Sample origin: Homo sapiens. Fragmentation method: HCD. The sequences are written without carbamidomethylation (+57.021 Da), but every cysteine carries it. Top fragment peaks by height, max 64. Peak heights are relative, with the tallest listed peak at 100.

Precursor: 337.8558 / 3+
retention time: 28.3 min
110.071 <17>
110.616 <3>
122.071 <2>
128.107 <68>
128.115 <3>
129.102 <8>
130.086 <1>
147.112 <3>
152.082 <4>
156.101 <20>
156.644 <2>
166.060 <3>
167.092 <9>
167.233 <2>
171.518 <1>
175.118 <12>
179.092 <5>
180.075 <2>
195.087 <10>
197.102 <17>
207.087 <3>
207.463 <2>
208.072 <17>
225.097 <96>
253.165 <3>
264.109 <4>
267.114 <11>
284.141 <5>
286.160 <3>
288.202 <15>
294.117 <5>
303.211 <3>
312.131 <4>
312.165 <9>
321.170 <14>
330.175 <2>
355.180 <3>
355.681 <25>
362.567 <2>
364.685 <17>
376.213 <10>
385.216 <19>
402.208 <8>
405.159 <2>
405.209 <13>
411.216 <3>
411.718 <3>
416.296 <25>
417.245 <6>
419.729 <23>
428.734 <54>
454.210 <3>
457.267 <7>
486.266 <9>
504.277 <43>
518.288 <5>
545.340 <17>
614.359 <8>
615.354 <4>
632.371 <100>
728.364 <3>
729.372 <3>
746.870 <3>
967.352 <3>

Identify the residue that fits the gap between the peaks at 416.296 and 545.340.
Taking the difference yields 129.044, in agreement with glutamate (E), residue mass 129.043.

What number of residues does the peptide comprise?
Residues: 8.

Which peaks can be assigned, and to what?
632.371 y_5, 225.097 int(SH), 128.107 a_1, 428.734 y_7^2, 416.296 y_3, 419.729 y_7-H2O^2, 156.101 b_1, 385.216 y_6^2, 110.071 immonium H, 197.102 int(SH-CO), 545.340 y_4, 376.213 y_6-H2O^2, 486.266 int(SELR), 129.102 y_1-H2O, 614.359 y_5-H2O, 294.117 int(SHS-H2O), 312.131 int(SHS), 207.087 int(SH-H2O), 286.160 y_7^3, 303.211 y_2, 147.112 y_1, 355.180 b_6^2, 130.086 y_1-NH3

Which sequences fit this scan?
(ac)-ISHSELRK
Conf.: almost certain